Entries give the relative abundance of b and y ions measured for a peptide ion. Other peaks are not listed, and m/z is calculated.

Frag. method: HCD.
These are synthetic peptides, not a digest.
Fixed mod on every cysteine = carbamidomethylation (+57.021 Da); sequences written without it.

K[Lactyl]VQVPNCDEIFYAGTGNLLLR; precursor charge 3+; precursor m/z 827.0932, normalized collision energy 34
175.119=999 "y1";
288.203=240 "y2";
300.192=179 "b2";
428.250=868 "b3";
527.319=455 "b4";
786.483=140 "y7";
843.505=631 "y8";
914.542=409 "y9";
1077.605=343 "y10"

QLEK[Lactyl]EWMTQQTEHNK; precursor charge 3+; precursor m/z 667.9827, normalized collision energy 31
147.113=999 "y1";
242.150=150 "b2";
261.156=586 "y2";
264.132=10 "y4++";
350.679=39 "b5++";
371.193=149 "b3";
378.685=48 "y6++";
398.215=524 "y3";
442.715=75 "y7++";
443.719=155 "b6++";
493.239=159 "y8++";
527.257=308 "y4";
558.759=296 "y9++";
559.763=86 "b8++";
571.309=40 "b4";
628.305=639 "y5";
651.798=177 "y10++";
700.351=57 "b5";
716.320=230 "y11++";
738.345=164 "b11++";
756.363=307 "y6";
816.378=208 "y12++";
880.899=115 "y13++";
884.422=354 "y7";
886.430=342 "b6";
928.418=58 "b14++";
985.470=711 "y8";
1017.471=130 "b7";
1116.510=316 "y9";
1246.577=29 "b9";
1302.590=34 "y10";
1431.632=59 "y11"

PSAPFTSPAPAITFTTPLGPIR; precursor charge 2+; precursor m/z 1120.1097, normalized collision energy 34
185.092=465 "b2";
256.129=999 "b3";
353.182=998 "b4";
385.256=579 "y3"

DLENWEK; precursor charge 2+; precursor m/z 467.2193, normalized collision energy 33
147.113=381 "y1";
229.118=365 "b2";
276.155=266 "y2";
358.161=79 "b3";
462.235=296 "y3";
576.278=426 "y4";
705.320=999 "y5";
818.404=14 "y6"

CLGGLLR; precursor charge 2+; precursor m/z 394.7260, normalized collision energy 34
175.119=590 "y1";
274.122=205 "b2";
288.203=158 "y2";
388.165=152 "b4";
401.287=99 "y3";
501.249=27 "b5";
515.330=999 "y5"